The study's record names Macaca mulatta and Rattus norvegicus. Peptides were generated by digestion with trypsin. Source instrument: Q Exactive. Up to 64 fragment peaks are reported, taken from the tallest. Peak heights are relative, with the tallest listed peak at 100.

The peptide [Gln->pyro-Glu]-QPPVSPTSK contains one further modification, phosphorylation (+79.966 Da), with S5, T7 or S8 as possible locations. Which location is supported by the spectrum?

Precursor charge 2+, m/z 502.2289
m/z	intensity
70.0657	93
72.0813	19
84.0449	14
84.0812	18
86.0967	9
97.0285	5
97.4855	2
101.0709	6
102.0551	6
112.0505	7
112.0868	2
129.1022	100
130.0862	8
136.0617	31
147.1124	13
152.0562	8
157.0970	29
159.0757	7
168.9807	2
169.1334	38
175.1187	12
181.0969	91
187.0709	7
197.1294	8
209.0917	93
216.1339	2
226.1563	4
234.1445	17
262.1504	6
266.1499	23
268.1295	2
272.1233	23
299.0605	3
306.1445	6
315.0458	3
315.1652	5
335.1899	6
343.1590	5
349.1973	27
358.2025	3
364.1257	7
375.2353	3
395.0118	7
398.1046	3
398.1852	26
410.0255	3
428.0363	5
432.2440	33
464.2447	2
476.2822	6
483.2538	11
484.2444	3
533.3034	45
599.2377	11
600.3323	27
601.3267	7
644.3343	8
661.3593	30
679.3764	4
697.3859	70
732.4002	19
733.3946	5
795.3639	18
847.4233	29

Localized to S5: [Gln->pyro-Glu]-QPPVS[Phospho]PTSK. y3 at 335.1899 and y4 at 432.2440 can be explained by S5 but not by T7. Modification at S5 explains y2 at 234.1445, y3 at 335.1899 and y4 at 432.2440; modification at S8 does not.

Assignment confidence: 99%
Explained peaks:
m/z 70.07: P immonium
m/z 72.08: V immonium
m/z 84.04: a1
m/z 84.08: K-NH3 immonium
m/z 101.07: Q immonium
m/z 129.10: y1-H2O
m/z 130.09: y1-NH3
m/z 147.11: y1
m/z 169.13: int. PV-CO
m/z 181.10: a2
m/z 197.13: int. PV
m/z 209.09: b2
m/z 216.13: y2-H2O
m/z 234.14: y2
m/z 306.14: b3
m/z 335.19: y3
m/z 349.20: y7-H3PO4^2+
m/z 364.13: int. PVS[Phospho]
m/z 398.19: y7^2+
m/z 432.24: y4
m/z 599.24: y5
m/z 600.33: y6-H3PO4
m/z 697.39: y7-H3PO4
m/z 795.36: y7